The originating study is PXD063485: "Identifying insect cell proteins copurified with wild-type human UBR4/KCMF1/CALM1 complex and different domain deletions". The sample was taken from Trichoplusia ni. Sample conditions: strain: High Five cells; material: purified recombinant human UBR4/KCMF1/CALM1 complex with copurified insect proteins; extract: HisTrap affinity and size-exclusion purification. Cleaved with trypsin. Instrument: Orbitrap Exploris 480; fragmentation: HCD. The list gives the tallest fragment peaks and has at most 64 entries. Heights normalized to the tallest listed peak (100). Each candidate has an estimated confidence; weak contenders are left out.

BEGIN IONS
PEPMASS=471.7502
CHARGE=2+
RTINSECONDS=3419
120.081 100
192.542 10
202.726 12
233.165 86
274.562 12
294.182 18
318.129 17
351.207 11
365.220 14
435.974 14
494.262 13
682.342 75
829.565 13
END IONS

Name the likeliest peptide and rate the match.
FISTEAFK (confidence 99%)

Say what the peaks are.
imm. F	120.08
a2	233.17
y2	294.18
internal STE	318.13
y3	365.22
y4	494.26
y6	682.34

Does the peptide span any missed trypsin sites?
It has none.

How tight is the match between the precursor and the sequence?
Against the calculated m/z of 471.7502, the error is 0.0 ppm.

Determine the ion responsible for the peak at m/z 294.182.
m/z 294.182 = y2; the last 2 residues (FK), charge 1+.

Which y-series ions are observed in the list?
y2, y3, y4 and y6.